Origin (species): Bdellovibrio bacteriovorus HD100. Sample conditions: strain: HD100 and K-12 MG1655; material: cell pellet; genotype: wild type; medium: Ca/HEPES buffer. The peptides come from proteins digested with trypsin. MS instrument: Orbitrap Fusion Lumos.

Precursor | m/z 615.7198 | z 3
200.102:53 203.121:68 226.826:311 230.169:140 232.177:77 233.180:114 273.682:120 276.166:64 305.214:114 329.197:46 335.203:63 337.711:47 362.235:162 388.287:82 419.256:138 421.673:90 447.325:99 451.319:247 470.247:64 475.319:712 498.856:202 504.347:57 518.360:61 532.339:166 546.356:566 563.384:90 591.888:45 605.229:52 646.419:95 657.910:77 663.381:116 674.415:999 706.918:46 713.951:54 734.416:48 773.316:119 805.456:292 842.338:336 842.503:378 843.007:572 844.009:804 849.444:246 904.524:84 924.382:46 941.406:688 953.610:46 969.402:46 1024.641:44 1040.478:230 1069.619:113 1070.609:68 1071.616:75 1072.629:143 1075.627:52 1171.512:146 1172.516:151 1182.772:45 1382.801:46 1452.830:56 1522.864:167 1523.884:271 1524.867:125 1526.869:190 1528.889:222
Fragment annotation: 305.214 whole tag | 419.256 b(1) | 451.319 y(1) | 498.856 y(3)^2 | 504.347 a(2) | 532.339 b(2) | 591.888 y(5)^2 | 663.381 b(3) | 713.951 y(7)^2 | 734.416 b(4) | 849.444 b(5) | 1182.772 y(5)
Sequence: (tmtpro)-NLMADLK(tmtpro)K(tmtpro)
Estimated confidence: 90%
Lower-ranked matches: nothing close
Molecular formula: C64[13C]21H148N14[15N]6O21S
Precursor error: +0.0 ppm
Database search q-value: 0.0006
Protein match: Uncharacterized protein (Bd1012, Q6MP53)
Order not shown by the fragments: L6-K7